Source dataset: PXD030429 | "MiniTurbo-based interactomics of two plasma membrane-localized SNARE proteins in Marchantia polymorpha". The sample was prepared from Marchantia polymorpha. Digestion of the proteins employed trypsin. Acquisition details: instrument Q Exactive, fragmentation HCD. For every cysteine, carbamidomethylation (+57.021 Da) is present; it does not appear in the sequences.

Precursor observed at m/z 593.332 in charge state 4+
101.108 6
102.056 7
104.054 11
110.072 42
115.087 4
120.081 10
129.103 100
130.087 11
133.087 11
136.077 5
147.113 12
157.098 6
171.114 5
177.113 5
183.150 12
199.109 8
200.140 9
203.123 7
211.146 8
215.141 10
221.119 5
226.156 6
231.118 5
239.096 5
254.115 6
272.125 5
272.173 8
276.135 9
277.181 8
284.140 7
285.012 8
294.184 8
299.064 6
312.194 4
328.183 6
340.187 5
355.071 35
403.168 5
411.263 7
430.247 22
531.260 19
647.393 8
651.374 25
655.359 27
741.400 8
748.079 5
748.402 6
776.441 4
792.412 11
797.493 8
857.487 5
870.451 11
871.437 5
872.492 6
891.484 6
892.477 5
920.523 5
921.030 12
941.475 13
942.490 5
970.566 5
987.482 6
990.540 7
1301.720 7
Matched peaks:
147.113: y1
430.247: y3
655.359: y5
328.183: y5++
792.412: y6
891.484: y7
990.540: y8
1301.720: y11
651.374: y11++
920.523: y16++
748.079: y20+++
226.156: b2
157.098: b3++
531.260: b5
741.400: b7
870.451: b8
941.475: b9
129.103: y1-H2O
130.087: y1-NH3
101.108: a1
254.115: int. PSS-H2O
272.125: int. PSS
294.184: int. PTI-H2O
312.194: int. PTI
340.187: int. PIE
403.168: int. PSSM
411.263: int. PTIV
647.393: int. PTIVVH
102.056: imm. E
104.054: imm. M
110.072: imm. H
Peptide: KPSSMPIEAKPTIVVHPQPWK [secure, 99%]
Modifications: none
Backbone bonds with an ion: 14 of 20
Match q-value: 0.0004
Neutral mass: 2369.299 Da
Stretches of unproven order: S4-M5, P6-I7, P11-I13, P17-Q18, P19-W20